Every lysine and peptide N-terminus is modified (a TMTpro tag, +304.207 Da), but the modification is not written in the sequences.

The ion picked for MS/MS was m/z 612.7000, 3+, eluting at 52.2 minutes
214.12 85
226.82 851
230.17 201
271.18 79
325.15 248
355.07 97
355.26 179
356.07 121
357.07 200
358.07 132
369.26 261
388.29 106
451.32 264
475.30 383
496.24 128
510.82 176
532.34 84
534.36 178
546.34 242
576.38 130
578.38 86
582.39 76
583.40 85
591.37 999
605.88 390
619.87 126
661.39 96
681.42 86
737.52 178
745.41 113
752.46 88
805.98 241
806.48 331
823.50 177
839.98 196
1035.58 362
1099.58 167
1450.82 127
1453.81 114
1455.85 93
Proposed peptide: KPN(+0.98)AAFM(+15.99)K
Confidence: secure, 98%
Modifications: deamidation on N3 and oxidation on M7
Formula: C65[13C]21H141N13[15N]6O21S
Calculated mass: 1835.0797 Da
Error: -0.8 ppm
Matched intensity: 45%
Bonds covered: 6 of 7
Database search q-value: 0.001
Taxon: Bdellovibrio bacteriovorus
Observed mass: 1835.078 Da
Order not shown by the fragments: P2-N3
Identified fragments:
214.12 85 unassigned
226.82 851 unassigned
230.17 201 unassigned
271.18 79 unassigned
325.15 248 unassigned
355.07 97 unassigned
355.26 179 unassigned
356.07 121 unassigned
357.07 200 unassigned
358.07 132 unassigned
369.26 261 b1^2+
388.29 106 unassigned
451.32 264 y1
475.30 383 b3^2+
496.24 128 unassigned
510.82 176 b4^2+
532.34 84 unassigned
534.36 178 y2-CH4SO
546.34 242 b5^2+
576.38 130 unassigned
578.38 86 unassigned
582.39 76 unassigned
583.40 85 unassigned
591.37 999 precursor-CH4SO^3+
605.88 390 unassigned
619.87 126 b6^2+
661.39 96 unassigned
681.42 86 y3-CH4SO
737.52 178 b1
745.41 113 unassigned
752.46 88 y4-CH4SO
805.98 241 unassigned
806.48 331 unassigned
823.50 177 y5-CH4SO
839.98 196 unassigned
1035.58 362 y7-CH4SO
1099.58 167 y7
1450.82 127 unassigned
1453.81 114 unassigned
1455.85 93 unassigned

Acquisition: The sample was digested using trypsin. For these measurements the instrument was Orbitrap Fusion Lumos.